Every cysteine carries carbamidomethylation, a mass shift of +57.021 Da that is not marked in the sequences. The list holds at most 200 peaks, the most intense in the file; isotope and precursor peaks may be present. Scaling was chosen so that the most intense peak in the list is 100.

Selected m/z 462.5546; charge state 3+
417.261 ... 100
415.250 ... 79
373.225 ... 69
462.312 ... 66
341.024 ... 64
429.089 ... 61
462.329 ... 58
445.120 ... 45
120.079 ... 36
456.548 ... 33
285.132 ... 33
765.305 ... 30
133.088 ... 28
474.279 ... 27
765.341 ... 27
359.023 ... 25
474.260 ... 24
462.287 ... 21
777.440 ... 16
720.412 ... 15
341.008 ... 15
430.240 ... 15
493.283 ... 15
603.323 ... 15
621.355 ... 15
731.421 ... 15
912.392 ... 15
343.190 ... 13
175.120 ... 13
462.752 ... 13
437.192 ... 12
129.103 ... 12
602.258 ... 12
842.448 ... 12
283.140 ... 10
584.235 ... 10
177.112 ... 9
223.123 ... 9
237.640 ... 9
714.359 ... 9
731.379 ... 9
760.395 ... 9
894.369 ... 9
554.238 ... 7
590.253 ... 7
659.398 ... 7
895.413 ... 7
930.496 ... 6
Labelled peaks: 120.079 -> Imm-F, 175.120 -> y1, 237.640 -> y4(2+), 285.132 -> b2, 373.225 -> y3, 456.548 -> parent-H2O(3+), 474.260 -> y4, 584.235 -> b5-H2O, 602.258 -> b5, 603.323 -> y5-H2O, 894.369 -> b7-H2O, 912.392 -> b7
Hits:
- FHTTDYFTPTR (favoured)

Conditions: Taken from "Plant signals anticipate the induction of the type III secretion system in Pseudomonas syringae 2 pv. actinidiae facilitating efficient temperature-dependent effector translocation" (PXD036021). Sample species: Pseudomonas syringae. Secretome of Pseudomonas syringae pv. actinidiae biovar 3 was compared after 24 h in hrp-inducing minimal medium with or without kiwifruit or tomato leaf extract. The study asks how plant signals and temperature affect type III secretion and protein secretion. Digest: trypsin. Spectra from TripleTOF 5600.